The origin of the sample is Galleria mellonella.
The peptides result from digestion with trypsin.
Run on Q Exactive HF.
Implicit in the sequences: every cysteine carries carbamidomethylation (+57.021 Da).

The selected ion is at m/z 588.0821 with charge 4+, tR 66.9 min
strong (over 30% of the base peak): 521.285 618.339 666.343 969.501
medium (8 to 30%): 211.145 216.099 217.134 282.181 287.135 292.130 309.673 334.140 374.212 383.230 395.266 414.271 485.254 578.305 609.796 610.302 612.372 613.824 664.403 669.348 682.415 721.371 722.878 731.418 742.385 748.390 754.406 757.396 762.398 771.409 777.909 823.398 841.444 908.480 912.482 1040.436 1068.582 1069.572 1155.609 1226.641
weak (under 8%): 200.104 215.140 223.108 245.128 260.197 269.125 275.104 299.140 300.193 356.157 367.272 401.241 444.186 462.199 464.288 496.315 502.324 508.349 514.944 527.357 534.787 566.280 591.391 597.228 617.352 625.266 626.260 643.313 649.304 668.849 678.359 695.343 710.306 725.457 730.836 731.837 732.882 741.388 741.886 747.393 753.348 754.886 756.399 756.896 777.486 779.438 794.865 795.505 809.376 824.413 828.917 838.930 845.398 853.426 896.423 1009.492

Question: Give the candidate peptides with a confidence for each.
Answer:
1. SVLTPLALLSQASVGASHDELLK 99%

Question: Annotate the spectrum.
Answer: 216.099 int. GAS | 260.197 y2 | 269.125 int. SQA-H2O | 282.181 b3-H2O | 287.135 int. SQA | 300.193 b3 | 383.230 b4-H2O | 395.266 int. PLAL | 401.241 b4 | 485.254 y9²⁺ | 502.324 y4 | 508.349 int. PLALL | 534.787 y10²⁺ | 578.305 y11²⁺ | 613.824 y12²⁺ | 617.352 y5 | 664.403 b7-H2O | 668.849 y13-H2O²⁺ | 669.348 y13-NH3²⁺ | 682.415 b7 | 721.371 y14²⁺ | 754.406 y6 | 777.486 b8-H2O | 777.909 y15²⁺ | 795.505 b8 | 824.413 y7-NH3 | 841.444 y7 | 912.482 y8 | 969.501 y9 | 1068.582 y10 | 1155.609 y11 | 1226.641 y12

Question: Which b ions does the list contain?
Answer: b3, b4, b7 and b8.

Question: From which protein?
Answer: Alaserpin isoform X2 (LOC113511617, A0A6J1WJX6), residues 57 to 79 (other genes whose proteins hold it: 1).

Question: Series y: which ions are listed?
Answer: y2, y4, y5, y6, y7, y8, y9, y10, y11, y12, y14 and y15.